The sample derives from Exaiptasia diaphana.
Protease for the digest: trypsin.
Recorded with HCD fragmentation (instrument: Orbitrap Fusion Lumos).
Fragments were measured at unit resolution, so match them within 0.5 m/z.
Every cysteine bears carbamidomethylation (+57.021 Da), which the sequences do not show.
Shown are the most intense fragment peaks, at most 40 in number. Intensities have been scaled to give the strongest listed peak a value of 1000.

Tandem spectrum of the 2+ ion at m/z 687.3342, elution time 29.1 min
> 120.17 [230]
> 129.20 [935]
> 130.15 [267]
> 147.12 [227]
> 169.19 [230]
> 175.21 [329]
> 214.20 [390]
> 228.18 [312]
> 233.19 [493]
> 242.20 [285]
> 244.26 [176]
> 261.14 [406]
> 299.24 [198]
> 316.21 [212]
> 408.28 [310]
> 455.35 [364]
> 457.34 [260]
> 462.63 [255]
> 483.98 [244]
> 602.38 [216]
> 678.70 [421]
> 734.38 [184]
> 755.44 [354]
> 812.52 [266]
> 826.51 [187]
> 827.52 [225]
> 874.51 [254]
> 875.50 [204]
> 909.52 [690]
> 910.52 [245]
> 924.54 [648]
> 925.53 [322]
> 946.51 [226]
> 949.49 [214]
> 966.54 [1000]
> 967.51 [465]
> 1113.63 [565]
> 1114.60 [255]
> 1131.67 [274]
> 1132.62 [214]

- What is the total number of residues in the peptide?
  Length: 13 residues.

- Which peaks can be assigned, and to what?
  175.21 y1, 228.18 y2-H2O, 233.19 a2, 261.14 b2, 408.28 b3, 455.35 y9(2+), 457.34 y4, 483.98 y10(2+), 678.70 precursor-H2O(2+), 755.44 y7, 812.52 y8, 909.52 y9, 910.52 y9 iso1, 949.49 y10-NH3, 966.54 y10, 967.51 y10 iso1, 1113.63 y11, 1114.60 y11 iso1

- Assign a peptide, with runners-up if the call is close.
  - M[+15.9949]LFGPGPSNPNAR [secure, 99%]